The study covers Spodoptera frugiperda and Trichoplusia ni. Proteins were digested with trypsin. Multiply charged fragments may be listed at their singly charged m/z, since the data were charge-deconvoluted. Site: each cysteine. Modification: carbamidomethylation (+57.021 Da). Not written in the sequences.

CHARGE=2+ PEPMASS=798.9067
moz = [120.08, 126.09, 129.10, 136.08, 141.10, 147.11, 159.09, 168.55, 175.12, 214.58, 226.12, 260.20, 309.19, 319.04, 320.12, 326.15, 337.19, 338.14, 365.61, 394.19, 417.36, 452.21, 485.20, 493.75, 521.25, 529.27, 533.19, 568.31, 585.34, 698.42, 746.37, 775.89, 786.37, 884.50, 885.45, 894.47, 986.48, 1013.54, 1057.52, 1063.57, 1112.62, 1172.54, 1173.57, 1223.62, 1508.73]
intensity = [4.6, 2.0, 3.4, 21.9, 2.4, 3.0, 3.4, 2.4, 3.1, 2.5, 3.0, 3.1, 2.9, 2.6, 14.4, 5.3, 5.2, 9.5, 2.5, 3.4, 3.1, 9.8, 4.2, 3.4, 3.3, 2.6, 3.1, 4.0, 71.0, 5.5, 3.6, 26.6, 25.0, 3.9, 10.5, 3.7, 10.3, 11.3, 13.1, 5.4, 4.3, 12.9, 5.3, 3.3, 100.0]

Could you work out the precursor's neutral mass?
Result 1595.799 Da; calc: (m/z − 1.00728) × 2.

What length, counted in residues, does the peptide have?
Number of residues: 13.

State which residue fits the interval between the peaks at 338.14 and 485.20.
The spacing of 147.06 matches phenylalanine (F), whose residue mass is 147.07.

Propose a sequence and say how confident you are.
SSYFVEWIPNNLK (99%)

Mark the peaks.
imm F = 120.08; y1-H2O+ = 129.10; imm Y = 136.08; y1+ = 147.11; imm W = 159.09; y2+ = 260.20; b3-H2O+ = 320.12; internal PNN = 326.15; b3+ = 338.14; b4+ = 485.20; y5-NH3+ = 568.31; y5+ = 585.34; y6+ = 698.42; y7+ = 884.50; y8+ = 1013.54; y9+ = 1112.62

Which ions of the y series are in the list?
y1, y2, y5, y6, y7, y8 and y9.

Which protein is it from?
Tubulin beta chain (SFRICE_014920, A0A2H1VXQ4, Spodoptera frugiperda), residues 338 to 350; it is shared, with other genes numbering 2.